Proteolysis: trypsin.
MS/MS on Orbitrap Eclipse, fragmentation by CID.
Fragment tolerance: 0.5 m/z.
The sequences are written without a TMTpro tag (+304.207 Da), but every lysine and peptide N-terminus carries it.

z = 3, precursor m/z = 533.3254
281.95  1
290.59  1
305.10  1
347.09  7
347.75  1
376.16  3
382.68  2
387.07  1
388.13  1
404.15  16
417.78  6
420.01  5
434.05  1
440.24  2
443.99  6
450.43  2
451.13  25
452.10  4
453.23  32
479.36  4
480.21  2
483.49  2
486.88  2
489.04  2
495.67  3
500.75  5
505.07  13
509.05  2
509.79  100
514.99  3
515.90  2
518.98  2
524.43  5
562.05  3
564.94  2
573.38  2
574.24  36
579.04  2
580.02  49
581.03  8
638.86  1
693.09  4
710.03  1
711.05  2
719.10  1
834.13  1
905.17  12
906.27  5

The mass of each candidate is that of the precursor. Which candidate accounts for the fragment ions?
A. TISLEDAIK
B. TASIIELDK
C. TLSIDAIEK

C, namely TLSIDAIEK.

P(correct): 99%
Peaks accounted for: 347.09 y3++ | 443.99 b6-H2O++ | 451.13 y1+ | 452.10 y1+ M+1 | 453.23 b6++ | 509.79 b7++ | 518.98 b2+ | 562.05 y2-H2O+ | 574.24 b8++ | 580.02 y2+ | 581.03 y2+ M+1 | 693.09 y3+ | 905.17 b6+ | 906.27 b6+ M+1